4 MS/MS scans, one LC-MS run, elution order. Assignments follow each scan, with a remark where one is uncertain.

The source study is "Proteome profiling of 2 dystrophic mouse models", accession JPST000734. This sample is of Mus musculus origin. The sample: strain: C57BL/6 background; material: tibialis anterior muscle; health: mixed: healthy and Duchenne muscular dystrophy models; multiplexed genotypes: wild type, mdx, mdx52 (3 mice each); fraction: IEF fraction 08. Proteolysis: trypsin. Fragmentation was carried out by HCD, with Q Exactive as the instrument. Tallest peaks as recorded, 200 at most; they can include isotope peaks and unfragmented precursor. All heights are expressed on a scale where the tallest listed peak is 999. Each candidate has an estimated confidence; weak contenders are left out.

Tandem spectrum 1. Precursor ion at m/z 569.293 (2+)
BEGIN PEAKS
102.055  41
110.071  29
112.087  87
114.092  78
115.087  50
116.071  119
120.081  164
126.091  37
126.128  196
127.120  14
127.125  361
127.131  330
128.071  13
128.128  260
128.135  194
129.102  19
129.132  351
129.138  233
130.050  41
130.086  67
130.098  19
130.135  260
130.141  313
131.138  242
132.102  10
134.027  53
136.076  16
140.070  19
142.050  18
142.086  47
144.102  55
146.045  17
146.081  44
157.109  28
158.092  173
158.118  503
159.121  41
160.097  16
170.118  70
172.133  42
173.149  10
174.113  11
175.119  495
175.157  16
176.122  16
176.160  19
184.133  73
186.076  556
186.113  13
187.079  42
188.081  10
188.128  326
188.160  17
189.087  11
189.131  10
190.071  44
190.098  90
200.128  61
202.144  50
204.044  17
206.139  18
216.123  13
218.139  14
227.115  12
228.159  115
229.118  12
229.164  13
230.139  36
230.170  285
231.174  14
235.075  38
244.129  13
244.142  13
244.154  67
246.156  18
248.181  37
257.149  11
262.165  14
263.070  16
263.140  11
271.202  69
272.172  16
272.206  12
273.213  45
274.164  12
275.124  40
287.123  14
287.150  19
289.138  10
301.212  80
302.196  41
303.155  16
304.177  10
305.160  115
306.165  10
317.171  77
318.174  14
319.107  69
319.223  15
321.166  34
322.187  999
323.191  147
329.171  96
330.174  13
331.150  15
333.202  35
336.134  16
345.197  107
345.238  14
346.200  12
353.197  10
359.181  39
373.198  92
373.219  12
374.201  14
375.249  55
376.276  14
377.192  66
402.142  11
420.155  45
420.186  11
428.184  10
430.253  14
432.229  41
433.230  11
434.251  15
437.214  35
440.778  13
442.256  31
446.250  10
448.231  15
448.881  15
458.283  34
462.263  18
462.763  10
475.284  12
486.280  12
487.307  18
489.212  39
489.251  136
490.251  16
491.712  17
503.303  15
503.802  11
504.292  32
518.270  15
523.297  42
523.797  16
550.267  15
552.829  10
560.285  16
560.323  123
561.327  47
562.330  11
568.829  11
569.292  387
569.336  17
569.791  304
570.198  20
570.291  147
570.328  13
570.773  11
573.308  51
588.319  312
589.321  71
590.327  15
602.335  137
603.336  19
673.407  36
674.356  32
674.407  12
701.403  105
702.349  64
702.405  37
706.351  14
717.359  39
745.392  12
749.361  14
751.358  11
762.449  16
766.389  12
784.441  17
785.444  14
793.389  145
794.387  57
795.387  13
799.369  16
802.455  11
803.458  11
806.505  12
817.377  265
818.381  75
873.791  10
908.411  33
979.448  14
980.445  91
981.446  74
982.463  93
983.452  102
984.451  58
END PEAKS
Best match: [+229.1629]-DSGVITC[+57.0215]R[+0.9840], 0.30
Matched peaks: [(126.128, "tag reporter"), (127.120, "tag reporter"), (127.125, "tag reporter"), (127.131, "tag reporter"), (128.128, "tag reporter"), (128.135, "tag reporter"), (129.132, "tag reporter"), (129.138, "tag reporter"), (130.135, "tag reporter"), (130.141, "tag reporter"), (131.138, "tag reporter"), (158.092, "y1-H2O"), (230.170, "intact tag"), (231.174, "intact tag isotope"), (319.107, "y2-NH3"), (336.134, "y2"), (345.197, "b1"), (346.200, "b1 isotope"), (420.155, "y3-NH3"), (432.229, "b2"), (433.230, "b2 isotope"), (489.251, "b3"), (490.251, "b3 isotope"), (550.267, "y4"), (560.285, "parent-H2O^2+"), (560.323, "a4"), (561.327, "a4 isotope"), (562.330, "a4 2nd isotope"), (569.292, "parent^2+"), (569.791, "parent^2+ isotope"), (570.291, "parent^2+ 2nd isotope"), (588.319, "b4"), (589.321, "b4 isotope"), (590.327, "b4 2nd isotope"), (673.407, "a5"), (674.407, "a5 isotope"), (701.403, "b5"), (702.405, "b5 isotope"), (706.351, "y6"), (784.441, "b6-H2O"), (785.444, "b6-H2O isotope"), (793.389, "y7"), (794.387, "y7 isotope"), (795.387, "y7 2nd isotope"), (802.455, "b6"), (803.458, "b6 isotope")]

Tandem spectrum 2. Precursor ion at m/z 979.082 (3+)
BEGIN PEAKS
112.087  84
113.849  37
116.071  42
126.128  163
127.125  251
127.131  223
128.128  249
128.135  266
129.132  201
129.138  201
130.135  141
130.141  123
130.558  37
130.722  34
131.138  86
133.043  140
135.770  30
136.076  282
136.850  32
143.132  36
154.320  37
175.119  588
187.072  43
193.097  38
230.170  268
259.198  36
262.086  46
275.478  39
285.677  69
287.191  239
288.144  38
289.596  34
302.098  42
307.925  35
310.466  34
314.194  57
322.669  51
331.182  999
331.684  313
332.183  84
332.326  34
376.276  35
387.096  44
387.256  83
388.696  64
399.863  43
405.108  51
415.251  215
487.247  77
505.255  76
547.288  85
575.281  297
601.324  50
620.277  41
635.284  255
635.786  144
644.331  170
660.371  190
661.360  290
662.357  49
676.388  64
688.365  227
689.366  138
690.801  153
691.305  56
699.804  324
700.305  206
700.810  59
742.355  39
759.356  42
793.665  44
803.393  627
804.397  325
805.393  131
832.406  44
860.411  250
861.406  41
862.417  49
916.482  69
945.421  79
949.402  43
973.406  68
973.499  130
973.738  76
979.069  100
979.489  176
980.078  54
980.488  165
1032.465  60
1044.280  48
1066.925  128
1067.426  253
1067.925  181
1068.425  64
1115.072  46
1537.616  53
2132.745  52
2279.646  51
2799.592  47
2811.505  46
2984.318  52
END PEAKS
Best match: [+229.1629]-GQC[+57.0215]LN[+0.9840]GLC[+57.0215]EC[+57.0215]DEGYSGEDC[+57.0215]GIRR, 0.99
Calculated mass: 2934.2204 Da | Cleavages seen: 12 of 22 | Protein match: Tenascin XB (Tnxb, A0A5F8MPH8)
Matched peaks: [(112.087, "Imm-R-NH3"), (126.128, "tag reporter"), (127.125, "tag reporter"), (127.131, "tag reporter"), (128.128, "tag reporter"), (128.135, "tag reporter"), (129.132, "tag reporter"), (129.138, "tag reporter"), (130.135, "tag reporter"), (130.141, "tag reporter"), (131.138, "tag reporter"), (133.043, "Imm-C(cam)"), (136.076, "Imm-Y"), (175.119, "y1"), (187.072, "int EG"), (230.170, "intact tag"), (259.198, "a1"), (287.191, "b1"), (302.098, "int DEG"), (314.194, "y2-NH3"), (322.669, "y5-NH3^2+"), (331.182, "y5^2+"), (331.684, "y5^2+ isotope"), (332.183, "y5^2+ 2nd isotope"), (387.096, "int EC[+57.0215]D-H2O"), (387.256, "a2"), (388.696, "y6^2+"), (405.108, "int EC[+57.0215]D"), (415.251, "b2"), (487.247, "int C[+57.0215]GIR"), (547.288, "a3"), (575.281, "b3"), (635.284, "y11^2+"), (635.786, "y11^2+ isotope"), (644.331, "y5-NH3"), (660.371, "a4"), (661.360, "y5"), (662.357, "y5 isotope"), (688.365, "b4"), (689.366, "b4 isotope"), (690.801, "y12-H2O^2+"), (691.305, "y12-H2O^2+ isotope"), (699.804, "y12^2+"), (700.305, "y12^2+ isotope"), (700.810, "y12^2+ 2nd isotope"), (759.356, "y6-NH3"), (803.393, "b5"), (804.397, "b5 isotope"), (805.393, "b5 2nd isotope"), (860.411, "b6"), (945.421, "y8-NH3"), (973.406, "parent-NH3^3+"), (973.499, "b7"), (973.738, "parent-NH3^3+ isotope"), (1066.925, "y18^2+"), (1067.426, "y18^2+ isotope"), (1067.925, "y18^2+ 2nd isotope"), (1068.425, "y18^2+ 3rd isotope"), (1537.616, "b11")]

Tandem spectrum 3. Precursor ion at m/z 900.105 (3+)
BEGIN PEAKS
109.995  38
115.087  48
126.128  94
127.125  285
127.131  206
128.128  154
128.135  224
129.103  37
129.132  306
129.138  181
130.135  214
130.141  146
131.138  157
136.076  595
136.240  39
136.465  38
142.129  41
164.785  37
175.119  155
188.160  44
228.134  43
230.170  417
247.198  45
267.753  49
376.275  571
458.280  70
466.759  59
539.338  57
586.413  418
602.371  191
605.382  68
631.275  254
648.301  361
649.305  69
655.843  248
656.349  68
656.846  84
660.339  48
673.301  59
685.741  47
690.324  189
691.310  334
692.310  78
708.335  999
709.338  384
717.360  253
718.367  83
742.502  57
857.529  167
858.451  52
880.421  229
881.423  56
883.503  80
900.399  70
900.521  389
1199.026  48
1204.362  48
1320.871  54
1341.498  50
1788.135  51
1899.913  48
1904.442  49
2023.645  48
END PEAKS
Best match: [+229.1629]-K[+100.0160]DSGYYSLTAENSSGSDTQK[+229.1629] with an M+2 precursor, 0.40
Matched peaks: [(126.128, "tag reporter"), (127.125, "tag reporter"), (127.131, "tag reporter"), (128.128, "tag reporter"), (128.135, "tag reporter"), (129.132, "tag reporter"), (129.138, "tag reporter"), (130.135, "tag reporter"), (130.141, "tag reporter"), (131.138, "tag reporter"), (136.076, "Imm-Y"), (230.170, "intact tag"), (376.275, "y1"), (458.280, "b1"), (605.382, "y3"), (660.339, "b3"), (717.360, "b4"), (718.367, "b4 isotope"), (880.421, "b5"), (881.423, "b5 isotope")]

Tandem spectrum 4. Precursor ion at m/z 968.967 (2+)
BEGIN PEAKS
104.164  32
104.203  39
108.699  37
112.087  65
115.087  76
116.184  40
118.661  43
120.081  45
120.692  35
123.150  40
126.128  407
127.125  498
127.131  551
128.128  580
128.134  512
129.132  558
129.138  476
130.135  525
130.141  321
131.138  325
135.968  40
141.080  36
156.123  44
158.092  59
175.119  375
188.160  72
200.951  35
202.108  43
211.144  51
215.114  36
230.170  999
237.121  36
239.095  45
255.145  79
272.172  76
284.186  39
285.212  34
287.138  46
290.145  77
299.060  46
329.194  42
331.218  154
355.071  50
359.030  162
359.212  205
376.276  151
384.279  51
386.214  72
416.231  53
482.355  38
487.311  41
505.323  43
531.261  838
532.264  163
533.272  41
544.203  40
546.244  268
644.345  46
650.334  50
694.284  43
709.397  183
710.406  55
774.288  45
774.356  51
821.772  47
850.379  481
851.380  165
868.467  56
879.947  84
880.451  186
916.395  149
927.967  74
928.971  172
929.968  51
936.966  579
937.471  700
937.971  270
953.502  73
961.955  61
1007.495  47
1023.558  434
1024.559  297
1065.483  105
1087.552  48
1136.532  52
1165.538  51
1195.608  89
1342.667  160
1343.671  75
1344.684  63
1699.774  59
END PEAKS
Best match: [+229.1629]-EGDFGN[+0.9840]GTGVPLSM[+15.9949]GPR, 0.45
Matched peaks: [(112.087, "Imm-R-NH3"), (120.081, "Imm-F"), (126.128, "tag reporter"), (127.125, "tag reporter"), (127.131, "tag reporter"), (128.128, "tag reporter"), (128.134, "tag reporter"), (129.132, "tag reporter"), (129.138, "tag reporter"), (130.135, "tag reporter"), (130.141, "tag reporter"), (131.138, "tag reporter"), (158.092, "y1-NH3"), (175.119, "y1"), (230.170, "intact tag"), (255.145, "y2-NH3"), (272.172, "y2"), (329.194, "y3"), (331.218, "a1"), (359.212, "b1"), (416.231, "b2"), (531.261, "b3"), (532.264, "b3 isotope"), (533.272, "b3 2nd isotope"), (709.397, "y7-CH4SO"), (710.406, "y7-CH4SO isotope"), (850.379, "b6"), (851.380, "b6 isotope"), (936.966, "parent-CH4SO^2+"), (937.471, "parent-CH4SO^2+ isotope"), (937.971, "parent-CH4SO^2+ 2nd isotope"), (1023.558, "y11-CH4SO"), (1024.559, "y11-CH4SO isotope"), (1087.552, "y11"), (1195.608, "y13-CH4SO")]